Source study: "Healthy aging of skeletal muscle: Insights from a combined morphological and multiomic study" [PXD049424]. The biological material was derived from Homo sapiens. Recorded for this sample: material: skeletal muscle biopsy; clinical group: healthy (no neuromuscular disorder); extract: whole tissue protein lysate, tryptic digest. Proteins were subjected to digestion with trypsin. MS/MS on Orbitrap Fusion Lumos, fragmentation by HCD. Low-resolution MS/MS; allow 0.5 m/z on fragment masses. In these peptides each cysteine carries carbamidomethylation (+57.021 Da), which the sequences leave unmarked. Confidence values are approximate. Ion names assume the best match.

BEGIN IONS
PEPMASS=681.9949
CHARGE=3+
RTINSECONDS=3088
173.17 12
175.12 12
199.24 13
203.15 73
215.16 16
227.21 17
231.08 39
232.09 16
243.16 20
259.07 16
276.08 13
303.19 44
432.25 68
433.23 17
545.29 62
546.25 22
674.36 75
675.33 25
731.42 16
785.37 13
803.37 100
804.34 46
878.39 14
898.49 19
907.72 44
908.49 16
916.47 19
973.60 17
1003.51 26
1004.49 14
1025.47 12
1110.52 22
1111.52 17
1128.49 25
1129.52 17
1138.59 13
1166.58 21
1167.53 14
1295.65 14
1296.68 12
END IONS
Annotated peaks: y1 175.12 | a2 203.15 | y2-NH3 215.16 | b2 231.08 | y2 232.09 | y3 303.19 | y4 432.25 | y4 M+1 433.23 | y5 545.29 | y5 M+1 546.25 | y6 674.36 | y6 M+1 675.33 | b6-H2O 731.42 | y7-H2O 785.37 | y7 803.37 | y7 M+1 804.34 | b7 878.39 | y15^2 907.72 | y8 916.47 | y9 1003.51 | y9 M+1 1004.49 | b9-H2O 1110.52 | b9-H2O M+1 1111.52 | b9 1128.49 | b9 M+1 1129.52 | y10 1166.58 | y10 M+1 1167.53 | y11 1295.65 | y11 M+1 1296.68
First choice: VMFQDKEYSIEEIEAGR (near certain, 99%)
Modified residues: none | Molecular formula: C89H138N22O31S | Calculated mass: 2042.9619 Da | Matched intensity: 84% | Protein: Dysferlin (DYSF, O75923) | Position in protein: 1721-1737 | Species: Homo sapiens | Observed mass: 2042.963 Da